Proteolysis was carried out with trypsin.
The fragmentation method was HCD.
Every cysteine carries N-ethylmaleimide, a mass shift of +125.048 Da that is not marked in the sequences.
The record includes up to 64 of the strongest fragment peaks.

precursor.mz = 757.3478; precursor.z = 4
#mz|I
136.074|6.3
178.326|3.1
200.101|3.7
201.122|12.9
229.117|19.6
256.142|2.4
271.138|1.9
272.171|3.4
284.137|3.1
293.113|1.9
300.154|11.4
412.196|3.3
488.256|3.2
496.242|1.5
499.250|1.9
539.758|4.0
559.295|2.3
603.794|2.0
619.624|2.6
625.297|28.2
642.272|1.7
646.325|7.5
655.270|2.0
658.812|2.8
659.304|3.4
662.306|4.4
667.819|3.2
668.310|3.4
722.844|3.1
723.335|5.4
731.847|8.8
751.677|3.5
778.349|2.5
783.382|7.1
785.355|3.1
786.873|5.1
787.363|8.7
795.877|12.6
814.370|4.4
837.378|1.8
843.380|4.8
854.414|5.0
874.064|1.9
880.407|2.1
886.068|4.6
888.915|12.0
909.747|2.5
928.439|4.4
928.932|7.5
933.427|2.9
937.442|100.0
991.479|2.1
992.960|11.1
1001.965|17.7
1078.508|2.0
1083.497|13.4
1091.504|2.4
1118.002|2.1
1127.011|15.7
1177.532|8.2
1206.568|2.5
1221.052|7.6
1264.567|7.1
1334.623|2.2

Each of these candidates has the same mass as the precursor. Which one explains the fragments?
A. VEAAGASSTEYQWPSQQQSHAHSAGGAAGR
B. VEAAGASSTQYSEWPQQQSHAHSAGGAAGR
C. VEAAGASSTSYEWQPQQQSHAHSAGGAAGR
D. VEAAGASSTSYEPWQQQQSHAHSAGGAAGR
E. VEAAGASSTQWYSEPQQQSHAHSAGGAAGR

Answer: D, VEAAGASSTSYEPWQQQQSHAHSAGGAAGR. Ion types: b and y; matched: 28 for A, 28 for B, 33 for C, 35 for D and 28 for E.

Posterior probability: 99%
Annotation:
mz,ion
136.07,imm. Y
200.10,AAG internal
201.12,a2
229.12,b2
256.14,PW-CO internal
271.14,AAGA internal
284.14,PW internal
293.11,YE internal
300.15,b3
412.20,PWQ internal
488.26,y6
496.24,y11++
499.25,b6
539.76,y12++
559.30,y7
603.79,y13++
625.30,y18+++
646.33,y8
658.81,y14-H2O++
659.30,y14-NH3++
667.82,y14++
668.31,y19+++
722.84,y15-H2O++
723.34,y15-NH3++
731.85,y15++
751.68,y21+++
783.38,y9
785.36,y22+++
786.87,y16-H2O++
787.36,y16-NH3++
795.88,y16++
814.37,y23+++
843.38,y24+++
854.41,y10
880.41,y17-NH3++
886.07,y26+++
888.92,y17++
909.75,y27+++
928.44,y18-H2O++
928.93,y18-NH3++
933.43,y28+++
937.44,y18++
991.48,y11
992.96,y19-H2O++
1001.97,y19++
1078.51,y12
1083.50,y20++
1118.00,y21-H2O++
1127.01,y21++
1177.53,y22++
1206.57,y13
1221.05,y23++
1264.57,y24++
1334.62,y14